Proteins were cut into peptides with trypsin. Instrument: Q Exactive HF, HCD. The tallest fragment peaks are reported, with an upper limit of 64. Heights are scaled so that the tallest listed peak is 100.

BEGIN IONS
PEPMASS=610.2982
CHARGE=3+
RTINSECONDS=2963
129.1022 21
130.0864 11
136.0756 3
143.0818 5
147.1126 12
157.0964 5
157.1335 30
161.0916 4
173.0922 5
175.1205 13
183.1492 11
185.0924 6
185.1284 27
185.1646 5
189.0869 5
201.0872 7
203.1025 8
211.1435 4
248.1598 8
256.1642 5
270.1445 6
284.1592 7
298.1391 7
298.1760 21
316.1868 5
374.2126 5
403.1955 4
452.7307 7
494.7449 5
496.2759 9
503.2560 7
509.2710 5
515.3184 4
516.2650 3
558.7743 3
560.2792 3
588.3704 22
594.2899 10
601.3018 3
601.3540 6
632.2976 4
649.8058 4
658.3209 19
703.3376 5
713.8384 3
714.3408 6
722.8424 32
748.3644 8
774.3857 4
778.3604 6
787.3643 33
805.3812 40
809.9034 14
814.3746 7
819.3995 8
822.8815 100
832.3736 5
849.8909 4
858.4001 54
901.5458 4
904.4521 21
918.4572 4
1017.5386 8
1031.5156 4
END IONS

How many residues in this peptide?
Length: 16 residues.

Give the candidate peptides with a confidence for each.
LAAEEQAQREAEEQAR
Confidence in the match: near certain, 99%

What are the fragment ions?
y(1) at 175.12, y(3) at 374.21, y(4) at 503.26, y(5) at 632.30, y(6) at 703.34, y(7) at 832.37, y(8)^2 at 494.74, y(9)^2 at 558.77, y(10)^2 at 594.29, y(11)^2 at 658.32, y(12)^2 at 722.84, y(13)^2 at 787.36, y(14)^2 at 822.88, y(15)^2 at 858.40, b(2) at 185.13, b(3) at 256.16, y(7)-18 at 814.37, y(11)-17^2 at 649.81, y(12)-18^2 at 713.84, y(13)-18^2 at 778.36, y(15)-17^2 at 849.89, a(2) at 157.13, int(AA) at 143.08, int(AE-28) at 173.09, int(AE) at 201.09, y(12)-18^2 iso1 at 714.34

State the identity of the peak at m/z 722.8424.
m/z 722.8424 is due to y(12)^2, that is, the last 12 residues (EQAQREAEEQAR), charge 2+.

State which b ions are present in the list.
b2 and b3.

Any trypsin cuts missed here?
Cleavage did not occur after R9; the total is 1.